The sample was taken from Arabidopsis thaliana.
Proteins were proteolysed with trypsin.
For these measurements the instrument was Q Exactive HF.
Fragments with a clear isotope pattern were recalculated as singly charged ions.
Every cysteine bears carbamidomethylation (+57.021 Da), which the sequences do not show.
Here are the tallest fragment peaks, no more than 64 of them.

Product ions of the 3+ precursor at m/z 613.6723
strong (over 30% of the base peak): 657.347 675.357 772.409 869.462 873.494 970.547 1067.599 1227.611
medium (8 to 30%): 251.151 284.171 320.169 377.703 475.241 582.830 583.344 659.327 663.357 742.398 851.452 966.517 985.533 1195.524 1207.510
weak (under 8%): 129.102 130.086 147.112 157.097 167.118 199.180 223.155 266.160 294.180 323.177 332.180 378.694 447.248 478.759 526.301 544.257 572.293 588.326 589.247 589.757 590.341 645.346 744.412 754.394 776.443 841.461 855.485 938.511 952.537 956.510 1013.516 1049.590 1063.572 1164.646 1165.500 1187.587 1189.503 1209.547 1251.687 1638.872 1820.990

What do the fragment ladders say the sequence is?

The precursor m/z of 613.6723 at charge 3+ translates to a neutral mass of 1837.995 Da.

From a start of water plus a proton (19.018), the y ions read from the C-terminal end:
y1 147.112: +128.094 = K
y2 284.171: +137.059 = H
y4 526.301: +242.130 = a gap (could be E + L/I, or K + N, in either order)
y5 663.357: +137.056 = H
y6 776.443: +113.086 = L/I
y7 873.494: +97.051 = P
y8 970.547: +97.053 = P
y9 1067.599: +97.052 = P
y10 1164.646: +97.047 = P
y11 1251.687: +87.041 = S
y(n) 1638.872: +387.185 = an unresolved gap
Interval from the last y ion to the full peptide (MH+): 200.13 = a gap (could be L/I + S, or T + V, in either order)

Starting from a proton (1.007), the b series reads from the N-terminus:
b(n) 475.241: +474.234 = an unresolved gap
b(n) 588.326: +113.085 = L/I
b(n) 675.357: +87.031 = S
b(n) 772.409: +97.052 = P
b(n) 869.462: +97.053 = P
b(n) 966.517: +97.055 = P
b(n) 1063.572: +97.055 = P

Across the two ladders, b 475.241 to the complement of y 1638.872: 274.10 = tentatively H + H

So far the sequence reads [200.13 Da][274.10 Da]LSPPPPLH[242.130 Da]HK, with masses in place of the unread parts. L stands for leucine or isoleucine, which have the same mass.

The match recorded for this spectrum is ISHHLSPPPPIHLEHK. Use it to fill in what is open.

200.13 = IS (calculated 200.116)
274.10 = HH (calculated 274.118)
242.130 = LE (calculated 242.127)
Total: 1837.995 Da calculated, 1837.995 Da from the precursor.

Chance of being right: 0.99
Peak assignments:
y1 147.112
y2 284.171
y4 526.301
y5 663.357
y5++ 332.180
y6 776.443
y7 873.494
y8 970.547
y9 1067.599
y10 1164.646
y10++ 582.830
y11 1251.687
y14 1638.872
b4 475.241
b5 588.326
b6 675.357
b7 772.409
b8 869.462
b9 966.517
b10 1063.572
y1-H2O 129.102
y1-NH3 130.086
y2-H2O 266.160
y5-H2O 645.346
y5-H2O++ 323.177
y7-H2O 855.485
y8-H2O 952.537
y9-H2O 1049.590
b3-H2O 320.169
b7-H2O 754.394
b7-H2O++ 377.703
b8-H2O 851.452
a4 447.248
a7 744.412
int HL-CO 223.155
int HL 251.151